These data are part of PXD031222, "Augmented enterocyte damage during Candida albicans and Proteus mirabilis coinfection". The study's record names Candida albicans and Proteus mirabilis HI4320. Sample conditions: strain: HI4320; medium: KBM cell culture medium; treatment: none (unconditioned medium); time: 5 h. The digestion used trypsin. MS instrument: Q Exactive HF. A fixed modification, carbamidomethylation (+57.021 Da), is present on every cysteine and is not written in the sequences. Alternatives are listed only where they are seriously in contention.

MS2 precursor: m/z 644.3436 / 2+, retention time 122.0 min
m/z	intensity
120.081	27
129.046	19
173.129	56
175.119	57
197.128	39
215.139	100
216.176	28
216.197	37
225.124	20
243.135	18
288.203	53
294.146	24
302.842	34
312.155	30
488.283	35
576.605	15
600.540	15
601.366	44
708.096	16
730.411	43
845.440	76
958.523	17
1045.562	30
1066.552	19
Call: ELSIDEIAEIR
Probability: 0.99
Modified residues: none; Protein match: Protease (PMI1590, B4EYA4); Protein positions: 143-153; Residues whose order the peaks leave open: E1-L2, A8-E9
Identified fragments:
175.119  y1+
215.139  a2+
225.124  b2-H2O+
243.135  b2+
288.203  y2+
312.155  b3-H2O+
488.283  y4+
601.366  y5+
730.411  y6+
845.440  y7+
958.523  y8+
1045.562  y9+